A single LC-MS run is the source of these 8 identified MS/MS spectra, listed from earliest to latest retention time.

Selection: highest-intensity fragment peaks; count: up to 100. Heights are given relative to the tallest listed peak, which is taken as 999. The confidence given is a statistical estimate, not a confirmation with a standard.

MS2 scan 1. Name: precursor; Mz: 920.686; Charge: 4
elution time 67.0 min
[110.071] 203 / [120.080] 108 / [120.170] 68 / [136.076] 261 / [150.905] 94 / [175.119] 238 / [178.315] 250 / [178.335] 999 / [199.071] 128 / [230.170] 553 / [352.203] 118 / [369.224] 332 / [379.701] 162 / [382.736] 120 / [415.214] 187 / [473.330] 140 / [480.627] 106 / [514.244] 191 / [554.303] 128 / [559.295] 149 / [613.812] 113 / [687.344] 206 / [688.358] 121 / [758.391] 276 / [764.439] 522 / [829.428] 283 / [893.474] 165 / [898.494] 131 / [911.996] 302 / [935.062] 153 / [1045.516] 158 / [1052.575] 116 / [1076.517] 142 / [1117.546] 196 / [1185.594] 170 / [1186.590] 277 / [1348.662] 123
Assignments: imm Y (136.076), y1 (175.119), cleaved tag (230.170), y3-NH3 (352.203), y3 (369.224), y5 (554.303), b3 (559.295), b4 (687.344), b5 (758.391), y7 (764.439), b6 (829.428), y8 (893.474), b8 (1045.516), y10 (1185.594), y10 isotope (1186.590), y11 (1348.662)
Sequence: [TMT6plex]-EAEQAASEAAGGDTTPGSSPSSLYYEEPLGQPPR with an M+1 precursor (fairly high, 90%)

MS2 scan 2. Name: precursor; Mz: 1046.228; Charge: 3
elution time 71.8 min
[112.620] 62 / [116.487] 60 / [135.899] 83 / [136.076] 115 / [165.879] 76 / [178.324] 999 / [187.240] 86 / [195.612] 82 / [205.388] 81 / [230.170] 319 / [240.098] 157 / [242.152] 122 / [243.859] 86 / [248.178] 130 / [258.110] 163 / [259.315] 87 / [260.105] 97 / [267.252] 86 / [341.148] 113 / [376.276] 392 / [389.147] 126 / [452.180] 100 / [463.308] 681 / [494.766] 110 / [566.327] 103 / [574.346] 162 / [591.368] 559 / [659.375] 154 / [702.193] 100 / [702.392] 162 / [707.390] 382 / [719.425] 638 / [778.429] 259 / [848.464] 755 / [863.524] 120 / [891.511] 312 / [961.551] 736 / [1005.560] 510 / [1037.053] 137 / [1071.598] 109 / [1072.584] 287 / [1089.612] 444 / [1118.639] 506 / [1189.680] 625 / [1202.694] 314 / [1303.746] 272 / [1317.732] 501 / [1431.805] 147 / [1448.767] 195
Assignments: imm Y (136.076), cleaved tag (230.170), QE-H2O internal (240.098), LQ internal (242.152), QE internal (258.110), QM internal (260.105), y1 (376.276), MQE internal (389.147), y2 (463.308), b7-NH3(2+) (494.766), b3-H2O (574.346), y3 (591.368), b10(2+) (659.375), y4-NH3 (702.392), b4 (707.390), y4 (719.425), b5 (778.429), y5 (848.464), a6 (863.524), b6 (891.511), y6 (961.551), b7 (1005.560), y7-H2O (1071.598), y7-NH3 (1072.584), y7 (1089.612), b8 (1118.639), b9 (1189.680), y8 (1202.694), y9 (1303.746), b10 (1317.732), y10 (1431.805), b11 (1448.767)
Sequence: YAK[TMT6plex]DALNLAQMQEQTLQLEQQSK[TMT6plex] (high, 99%)

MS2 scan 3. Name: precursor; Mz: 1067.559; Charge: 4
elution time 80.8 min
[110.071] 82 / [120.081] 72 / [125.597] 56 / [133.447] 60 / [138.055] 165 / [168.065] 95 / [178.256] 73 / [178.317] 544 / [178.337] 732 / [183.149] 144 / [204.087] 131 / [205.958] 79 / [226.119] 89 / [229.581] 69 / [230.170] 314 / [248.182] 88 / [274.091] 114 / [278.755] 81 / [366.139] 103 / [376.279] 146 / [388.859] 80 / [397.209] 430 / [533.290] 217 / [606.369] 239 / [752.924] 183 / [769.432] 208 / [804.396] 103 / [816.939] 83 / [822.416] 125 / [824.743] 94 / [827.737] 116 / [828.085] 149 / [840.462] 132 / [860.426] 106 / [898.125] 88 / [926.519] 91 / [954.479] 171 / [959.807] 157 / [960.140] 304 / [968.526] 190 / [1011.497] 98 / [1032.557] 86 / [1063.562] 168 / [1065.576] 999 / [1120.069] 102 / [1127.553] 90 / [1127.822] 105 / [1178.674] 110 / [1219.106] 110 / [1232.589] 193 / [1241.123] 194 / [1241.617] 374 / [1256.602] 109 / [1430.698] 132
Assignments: imm H (110.071), imm F (120.081), GAP internal (226.119), cleaved tag (230.170), y1 (376.279), PIAD internal (397.209), y8(2+) (533.290), y3 (606.369), y4 (769.432), b20(3+) (827.737), y5 (840.462), b6 (926.519), b24(3+) (959.807), b24(3+) isotope (960.140), y7 (968.526), y8 (1065.576), b17(2+) (1127.553), y9 (1178.674), b20-NH3(2+) (1232.589), b20(2+) (1241.123), b20(2+) isotope (1241.617), b24-NH3(2+) (1430.698)
Sequence: QDLPK[TMT6plex]DC[Carbamidomethyl]FIIYQGHHGDVGAPIADVILPGAAYTEK[TMT6plex] (fairly high, 90%)

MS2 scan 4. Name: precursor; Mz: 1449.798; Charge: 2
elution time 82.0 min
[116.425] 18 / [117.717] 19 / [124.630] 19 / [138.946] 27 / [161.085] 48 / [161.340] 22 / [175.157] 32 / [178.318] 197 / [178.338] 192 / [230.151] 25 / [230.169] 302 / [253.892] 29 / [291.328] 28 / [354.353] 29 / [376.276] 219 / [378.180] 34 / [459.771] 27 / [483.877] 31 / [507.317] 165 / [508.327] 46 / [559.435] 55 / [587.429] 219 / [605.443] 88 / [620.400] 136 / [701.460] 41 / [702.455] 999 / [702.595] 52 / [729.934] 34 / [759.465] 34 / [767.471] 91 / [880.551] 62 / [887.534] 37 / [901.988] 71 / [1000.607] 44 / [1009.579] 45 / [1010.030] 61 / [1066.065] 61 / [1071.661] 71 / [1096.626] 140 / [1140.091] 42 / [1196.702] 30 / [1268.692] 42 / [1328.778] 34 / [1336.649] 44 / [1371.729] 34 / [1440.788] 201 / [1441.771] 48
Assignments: cleaved tag (230.169), y1 (376.276), y2 (507.317), a1 (559.435), b1 (587.429), y3 (620.400), b2 (702.455), b3 (759.465), y4 (767.471), y5 (880.551), b4 (887.534), b5 (1000.607), y6 (1009.579), b17(2+) (1066.065), b6 (1071.661), y7 (1096.626), y9 (1268.692), b9 (1328.778)
Sequence: [TMT6plex]-K[TMT6plex]N[Deamidated]GQLAASVETAGDSELFLMK[TMT6plex] with an M+1 precursor (fairly high, 90%)

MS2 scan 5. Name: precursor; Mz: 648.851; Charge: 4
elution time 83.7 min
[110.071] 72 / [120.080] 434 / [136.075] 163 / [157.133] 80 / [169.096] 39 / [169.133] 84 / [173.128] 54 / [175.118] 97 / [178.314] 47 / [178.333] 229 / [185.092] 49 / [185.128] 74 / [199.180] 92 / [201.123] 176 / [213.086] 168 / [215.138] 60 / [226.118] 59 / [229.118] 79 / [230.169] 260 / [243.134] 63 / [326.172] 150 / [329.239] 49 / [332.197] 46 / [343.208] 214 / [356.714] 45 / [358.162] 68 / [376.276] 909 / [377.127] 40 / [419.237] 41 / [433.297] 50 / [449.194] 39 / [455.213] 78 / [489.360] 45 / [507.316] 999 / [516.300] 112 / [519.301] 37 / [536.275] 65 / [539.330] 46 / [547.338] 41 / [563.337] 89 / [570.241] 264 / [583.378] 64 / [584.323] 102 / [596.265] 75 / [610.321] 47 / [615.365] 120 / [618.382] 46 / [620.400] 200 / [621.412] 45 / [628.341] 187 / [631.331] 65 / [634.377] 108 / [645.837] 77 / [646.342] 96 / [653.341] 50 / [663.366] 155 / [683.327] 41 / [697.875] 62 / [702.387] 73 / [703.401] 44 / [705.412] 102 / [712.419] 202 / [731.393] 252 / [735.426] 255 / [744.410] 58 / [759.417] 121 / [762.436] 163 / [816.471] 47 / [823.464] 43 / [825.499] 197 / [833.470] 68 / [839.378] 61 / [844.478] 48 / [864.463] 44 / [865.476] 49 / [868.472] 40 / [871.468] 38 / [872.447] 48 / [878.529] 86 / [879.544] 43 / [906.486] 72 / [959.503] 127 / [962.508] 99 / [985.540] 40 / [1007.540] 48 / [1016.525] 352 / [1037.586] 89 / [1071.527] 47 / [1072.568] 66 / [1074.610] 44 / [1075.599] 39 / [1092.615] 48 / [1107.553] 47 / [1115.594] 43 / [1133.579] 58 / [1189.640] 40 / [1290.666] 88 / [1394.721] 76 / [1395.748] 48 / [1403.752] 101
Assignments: imm F (120.080), a2 (157.133), b2 (185.128), cleaved tag (230.169), LPD internal (326.172), b3 (332.197), DLE internal (358.162), y1 (376.276), b4 (419.237), ELPD internal (455.213), y2 (507.316), PDLED internal (570.241), PQK[TMT6plex] internal (583.378), QK[TMT6plex]E internal (615.365), y3 (620.400), b9(2+) (645.837), b9(2+) isotope (646.342), PDLEDL internal (683.327), b10(2+) (702.387), PQK[TMT6plex]E internal (712.419), y4 (735.426), PQK[TMT6plex]EL internal (825.499), y5 (864.463), y8 (1189.640), b9 (1290.666), b10 (1403.752)
Sequence: IAFSC[Carbamidomethyl]PQK[TMT6plex]ELPDLEDLMK[TMT6plex] (high, 99%)

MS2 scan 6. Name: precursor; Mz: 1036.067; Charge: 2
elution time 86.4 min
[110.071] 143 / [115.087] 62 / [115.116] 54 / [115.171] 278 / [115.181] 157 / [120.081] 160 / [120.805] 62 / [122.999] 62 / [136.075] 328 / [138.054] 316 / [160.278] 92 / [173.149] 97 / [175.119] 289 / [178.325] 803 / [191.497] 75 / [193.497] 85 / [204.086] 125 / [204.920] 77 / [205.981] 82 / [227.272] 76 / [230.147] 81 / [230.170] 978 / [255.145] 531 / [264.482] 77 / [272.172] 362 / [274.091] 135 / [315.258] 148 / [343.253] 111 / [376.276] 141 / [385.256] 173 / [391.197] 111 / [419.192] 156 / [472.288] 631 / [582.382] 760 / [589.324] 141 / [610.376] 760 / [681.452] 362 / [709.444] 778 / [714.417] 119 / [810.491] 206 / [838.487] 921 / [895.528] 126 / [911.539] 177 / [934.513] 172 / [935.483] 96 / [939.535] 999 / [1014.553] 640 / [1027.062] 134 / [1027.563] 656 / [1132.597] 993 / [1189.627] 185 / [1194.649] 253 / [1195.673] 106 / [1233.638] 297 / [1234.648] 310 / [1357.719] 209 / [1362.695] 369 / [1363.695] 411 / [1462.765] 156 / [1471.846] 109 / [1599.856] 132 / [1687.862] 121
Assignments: imm Y (136.075), y1 (175.119), cleaved tag (230.170), y2-NH3 (255.145), y2 (272.172), a1 (315.258), b1 (343.253), y3 (385.256), PTGY internal (419.192), y4 (472.288), a4 (582.382), b4 (610.376), a5 (681.452), b5 (709.444), y6 (714.417), a6 (810.491), b6 (838.487), a7 (911.539), b7 (939.535), parent-H2O(2+) (1027.062), parent-NH3(2+) (1027.563), y10 (1132.597), b10 (1194.649), y11 (1233.638), y11 isotope (1234.648), b11 (1357.719), y12 (1362.695), y12 isotope (1363.695), b13 (1599.856)
Sequence: [TMT6plex]-LD[Dehydrated]GLVETPTGYIESLPR (fairly high, 85%)

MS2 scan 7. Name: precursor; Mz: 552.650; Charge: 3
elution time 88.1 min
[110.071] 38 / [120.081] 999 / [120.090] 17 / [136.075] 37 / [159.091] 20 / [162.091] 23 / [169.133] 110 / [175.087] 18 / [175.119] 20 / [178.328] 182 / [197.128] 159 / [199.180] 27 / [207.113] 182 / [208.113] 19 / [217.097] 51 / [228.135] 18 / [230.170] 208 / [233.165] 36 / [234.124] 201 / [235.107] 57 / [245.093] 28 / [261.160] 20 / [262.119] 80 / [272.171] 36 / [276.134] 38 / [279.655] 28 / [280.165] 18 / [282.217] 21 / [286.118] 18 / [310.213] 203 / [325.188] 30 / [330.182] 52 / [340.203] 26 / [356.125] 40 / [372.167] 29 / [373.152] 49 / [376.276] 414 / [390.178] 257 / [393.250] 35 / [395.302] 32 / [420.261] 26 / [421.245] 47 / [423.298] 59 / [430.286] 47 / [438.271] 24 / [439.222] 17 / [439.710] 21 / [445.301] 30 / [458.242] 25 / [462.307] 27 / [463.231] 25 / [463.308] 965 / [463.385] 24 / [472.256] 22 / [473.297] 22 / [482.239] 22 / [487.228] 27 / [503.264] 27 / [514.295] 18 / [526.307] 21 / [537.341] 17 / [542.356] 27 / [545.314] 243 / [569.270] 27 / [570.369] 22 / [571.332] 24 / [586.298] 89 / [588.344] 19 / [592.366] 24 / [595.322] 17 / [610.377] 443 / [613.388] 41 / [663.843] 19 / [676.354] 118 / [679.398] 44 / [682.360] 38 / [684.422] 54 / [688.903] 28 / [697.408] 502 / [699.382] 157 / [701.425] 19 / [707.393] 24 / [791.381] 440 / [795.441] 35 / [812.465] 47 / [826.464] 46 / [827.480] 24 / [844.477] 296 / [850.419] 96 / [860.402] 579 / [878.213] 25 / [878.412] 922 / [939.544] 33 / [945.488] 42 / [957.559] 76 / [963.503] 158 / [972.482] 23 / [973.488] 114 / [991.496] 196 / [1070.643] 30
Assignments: imm F (120.081), PV-CO internal (169.133), PV internal (197.128), FS-CO internal (207.113), FS-H2O internal (217.097), cleaved tag (230.170), IF-CO internal (233.165), a2 (234.124), FS internal (235.107), b2-NH3 (245.093), IF internal (261.160), b2 (262.119), FQ internal (276.134), PVI internal (310.213), QPV internal (325.188), y4-H2O(2+) (340.203), b3-H2O (372.167), b3-NH3 (373.152), y1 (376.276), b3 (390.178), PVII internal (423.298), QPVI internal (438.271), y2-H2O (445.301), y2 (463.308), FQPV internal (472.256), b4 (487.228), b5-NH3 (569.270), PVIIF internal (570.369), b5 (586.298), y3-H2O (592.366), y3 (610.377), y4-H2O (679.398), b6-NH3 (682.360), y4 (697.408), b6 (699.382), b7-NH3 (795.441), b7 (812.465), y5-H2O (826.464), y5 (844.477), y6-H2O (939.544), y6 (957.559), y7 (1070.643)
Sequence: NFQPVIIFSFSK[TMT6plex] (high, 99%)

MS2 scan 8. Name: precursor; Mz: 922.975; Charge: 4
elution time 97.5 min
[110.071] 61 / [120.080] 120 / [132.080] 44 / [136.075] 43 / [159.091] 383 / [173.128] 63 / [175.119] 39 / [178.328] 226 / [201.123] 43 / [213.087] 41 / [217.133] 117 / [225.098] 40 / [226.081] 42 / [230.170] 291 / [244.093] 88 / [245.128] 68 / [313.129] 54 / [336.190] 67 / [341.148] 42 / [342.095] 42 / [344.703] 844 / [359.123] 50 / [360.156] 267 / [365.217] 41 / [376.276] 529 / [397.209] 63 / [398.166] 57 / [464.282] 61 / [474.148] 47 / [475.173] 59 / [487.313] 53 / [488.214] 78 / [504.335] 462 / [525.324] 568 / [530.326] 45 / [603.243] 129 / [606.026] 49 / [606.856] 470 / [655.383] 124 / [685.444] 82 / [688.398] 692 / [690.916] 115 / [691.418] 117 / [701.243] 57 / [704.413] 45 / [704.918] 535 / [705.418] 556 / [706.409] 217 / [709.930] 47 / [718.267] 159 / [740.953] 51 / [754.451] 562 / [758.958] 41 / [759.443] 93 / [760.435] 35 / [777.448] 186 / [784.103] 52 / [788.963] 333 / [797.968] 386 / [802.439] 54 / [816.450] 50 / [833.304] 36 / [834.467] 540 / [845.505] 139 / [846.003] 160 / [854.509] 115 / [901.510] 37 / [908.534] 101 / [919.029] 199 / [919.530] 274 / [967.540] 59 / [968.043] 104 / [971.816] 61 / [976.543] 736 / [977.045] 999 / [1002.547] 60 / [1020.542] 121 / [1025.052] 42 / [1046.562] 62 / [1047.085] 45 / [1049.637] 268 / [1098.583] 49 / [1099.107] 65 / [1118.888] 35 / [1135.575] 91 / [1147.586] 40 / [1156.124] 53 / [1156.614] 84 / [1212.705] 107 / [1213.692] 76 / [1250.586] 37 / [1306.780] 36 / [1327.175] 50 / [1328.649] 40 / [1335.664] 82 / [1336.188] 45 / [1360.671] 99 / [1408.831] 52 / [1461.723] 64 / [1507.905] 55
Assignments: imm F (120.080), imm Y (136.075), imm W (159.091), SI-CO internal (173.128), SI internal (201.123), DP internal (213.087), PF-CO internal (217.133), cleaved tag (230.170), DQ internal (244.093), PF internal (245.128), DQD internal (359.123), DPF internal (360.156), y1 (376.276), DQDD internal (474.148), y2-NH3 (487.313), PFDQ internal (488.214), y2 (504.335), b5(2+) (525.324), PFDQD internal (603.243), b6(2+) (606.856), b7(2+) (655.383), y3-H2O (688.398), b8(2+) (704.918), b8(2+) isotope (705.418), y3 (706.409), PFDQDD internal (718.267), b9(2+) (754.451), y4 (777.448), b10-H2O(2+) (788.963), b10(2+) (797.968), y5 (834.467), b11-H2O(2+) (845.505), b11-NH3(2+) (846.003), b11(2+) (854.509), b12(2+) (919.029), b12(2+) isotope (919.530), b13-H2O(2+) (967.540), b13-H2O(2+) isotope (968.043), b13(2+) (976.543), b13(2+) isotope (977.045), y6 (1020.542), b5 (1049.637), y7 (1135.575), b16(2+) (1156.124), b6 (1212.705), b8 (1408.831), b9 (1507.905)
Sequence: [TMT6plex]-SFIK[TMT6plex]DYPVVSIEDPFDQDDWGAW[Oxidation]QK[TMT6plex] (fairly high, 90%)

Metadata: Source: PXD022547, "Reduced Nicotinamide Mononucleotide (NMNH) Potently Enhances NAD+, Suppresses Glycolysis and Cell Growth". Derived from Homo sapiens. Sample details: material: cultured cells. The protease here was trypsin. Instrument: Orbitrap Fusion Lumos; fragmentation: HCD.